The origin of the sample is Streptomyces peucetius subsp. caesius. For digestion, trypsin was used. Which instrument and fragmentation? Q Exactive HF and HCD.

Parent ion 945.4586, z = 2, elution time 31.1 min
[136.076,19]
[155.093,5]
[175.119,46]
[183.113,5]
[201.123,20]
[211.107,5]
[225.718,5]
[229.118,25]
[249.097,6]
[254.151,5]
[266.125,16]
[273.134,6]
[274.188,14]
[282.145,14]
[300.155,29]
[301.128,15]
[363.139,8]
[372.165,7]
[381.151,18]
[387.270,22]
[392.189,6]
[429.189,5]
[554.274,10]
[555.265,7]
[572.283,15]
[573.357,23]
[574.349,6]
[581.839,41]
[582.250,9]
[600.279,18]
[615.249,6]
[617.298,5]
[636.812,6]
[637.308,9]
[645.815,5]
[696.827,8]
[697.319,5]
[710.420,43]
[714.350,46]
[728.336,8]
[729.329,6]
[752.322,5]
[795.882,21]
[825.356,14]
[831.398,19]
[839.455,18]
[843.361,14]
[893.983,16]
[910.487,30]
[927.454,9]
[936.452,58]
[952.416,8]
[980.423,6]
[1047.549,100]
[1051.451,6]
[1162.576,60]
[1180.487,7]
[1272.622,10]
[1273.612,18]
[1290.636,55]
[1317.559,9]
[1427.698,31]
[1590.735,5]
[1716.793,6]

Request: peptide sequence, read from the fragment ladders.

The uncharged mass of the precursor at m/z 945.4586 (2+) is 1888.903 Da.

y series (read from the C-terminus; start 19.018, water plus a proton):
y1 175.119: +156.101 = R
y2 274.188: +99.069 = V
y3 387.270: +113.082 = L/I
y4 573.357: +186.087 = W
y6 839.455: +266.098 = a gap that fits E + H (order open)
y7 910.487: +71.032 = A
y8 1047.549: +137.062 = H
y9 1162.576: +115.027 = D
y10 1290.636: +128.060 = Q
y11 1427.698: +137.062 = H
Beyond the last y ion, up to the whole peptide (MH+): 462.21 = unidentified residues

Reading the b ions from the N-terminus, with a proton (1.007) as the start:
b2 229.118: +228.111 = a gap that fits D + L/I, or E + V, or M + P (order open)
b3 300.155: +71.037 = A
b5 600.279: +300.124 = a gap that fits H + Y, or N + W (order open)
b6 728.336: +128.057 = Q
b7 843.361: +115.025 = D
b8 980.423: +137.062 = H
b9 1051.451: +71.028 = A
b10 1180.487: +129.036 = E
b11 1317.559: +137.072 = H

From b 300.155, y 1427.698 and the neutral mass: 163.06 = Y

Together the steps give [228.111]AYHQDHAEHWLVR, with each open stretch written as its mass. Each L may be isoleucine.

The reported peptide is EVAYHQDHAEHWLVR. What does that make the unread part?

The gap of 228.111 is EV, calculated 228.111.
The whole peptide comes to 1888.897 Da, against 1888.903 measured.

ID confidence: very high
Labelled peaks:
136.076  imm(Y)
175.119  y1
201.123  a2
211.107  b2-H2O
229.118  b2
266.125  int HQ
273.134  int YH-CO
274.188  y2
282.145  b3-H2O
300.155  b3
301.128  int YH
372.165  int AYH
381.151  int HQD
387.270  y3
429.189  int YHQ
572.283  a5
573.357  y4
582.250  b10-NH3^2+
600.279  b5
636.812  y10-H2O^2+
637.308  y10-NH3^2+
645.815  y10^2+
714.350  y11^2+
728.336  b6
752.322  b12^2+
795.882  y12^2+
825.356  b7-H2O
831.398  y13^2+
839.455  y6
843.361  b7
910.487  y7
936.452  precursor-H2O^2+
980.423  b8
1047.549  y8
1051.451  b9
1162.576  y9
1180.487  b10
1272.622  y10-H2O
1273.612  y10-NH3
1290.636  y10
1317.559  b11
1427.698  y11
1590.735  y12